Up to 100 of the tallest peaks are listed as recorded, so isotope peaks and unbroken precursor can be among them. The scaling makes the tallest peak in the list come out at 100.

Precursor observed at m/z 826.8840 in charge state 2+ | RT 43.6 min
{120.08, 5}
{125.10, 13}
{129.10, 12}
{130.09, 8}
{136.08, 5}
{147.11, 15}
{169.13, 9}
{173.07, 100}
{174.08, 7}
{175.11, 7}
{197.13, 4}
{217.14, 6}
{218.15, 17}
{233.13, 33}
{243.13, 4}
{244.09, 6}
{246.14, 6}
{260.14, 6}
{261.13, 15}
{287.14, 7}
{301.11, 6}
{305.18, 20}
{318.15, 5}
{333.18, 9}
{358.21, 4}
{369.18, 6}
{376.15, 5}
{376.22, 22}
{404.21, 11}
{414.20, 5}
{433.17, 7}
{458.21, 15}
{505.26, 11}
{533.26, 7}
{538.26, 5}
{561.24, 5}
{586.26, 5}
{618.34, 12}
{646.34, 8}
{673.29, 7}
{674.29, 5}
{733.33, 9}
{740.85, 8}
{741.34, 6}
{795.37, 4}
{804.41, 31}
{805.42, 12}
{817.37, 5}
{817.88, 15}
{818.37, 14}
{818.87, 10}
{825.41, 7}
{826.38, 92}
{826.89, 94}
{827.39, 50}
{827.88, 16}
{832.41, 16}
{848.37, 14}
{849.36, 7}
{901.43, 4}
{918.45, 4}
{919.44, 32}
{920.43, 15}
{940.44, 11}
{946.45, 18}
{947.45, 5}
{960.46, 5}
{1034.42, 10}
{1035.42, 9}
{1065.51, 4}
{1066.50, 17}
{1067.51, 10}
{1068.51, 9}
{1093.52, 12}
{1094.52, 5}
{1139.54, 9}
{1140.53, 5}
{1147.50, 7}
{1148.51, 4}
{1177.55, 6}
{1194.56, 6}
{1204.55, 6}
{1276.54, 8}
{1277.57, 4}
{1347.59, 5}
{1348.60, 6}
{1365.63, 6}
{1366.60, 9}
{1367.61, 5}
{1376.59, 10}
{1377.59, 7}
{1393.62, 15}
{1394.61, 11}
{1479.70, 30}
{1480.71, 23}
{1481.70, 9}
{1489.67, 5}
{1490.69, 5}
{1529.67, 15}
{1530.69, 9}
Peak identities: y1 +K at 147.11; y2 +A at 218.15; y3 +S at 305.18; y4 +A at 376.22; y5 +E at 505.26; y6 +L at 618.34; y8 +GE at 804.41; y9 +N at 918.45; y10 +F at 1065.51; y10^2+ at 533.26; y13 +GDQ at 1365.63; b7 at 849.36; b12 at 1348.60; y1-18 at 129.10; y1-17 at 130.09; y4-18 at 358.21; y9-17 at 901.43; a2 at 260.14; parent-18^2+ at 817.88; parent^2+ at 826.89; internal GDQ at 301.11; internal LGDQ at 414.20; F immonium at 120.08; y8 isotope at 805.42; parent^2+ isotope at 827.39; parent^2+ 2nd isotope at 827.88
Candidates:
1. (+43.01)-MLGDQFNGELEASAK (99%)
Formula: C69H109N19O26S
Theoretical neutral mass: 1651.7512 Da
Intensity explained: 32%
Cleavages seen: 10 of 14
Species: Homo sapiens
Precursor neutral mass: 1651.753 Da
Residues the ladder does not order: M1-L2, G3-Q5, G8-E9

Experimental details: Taxon: Homo sapiens. Enzyme: trypsin. Fragmentation technique: HCD.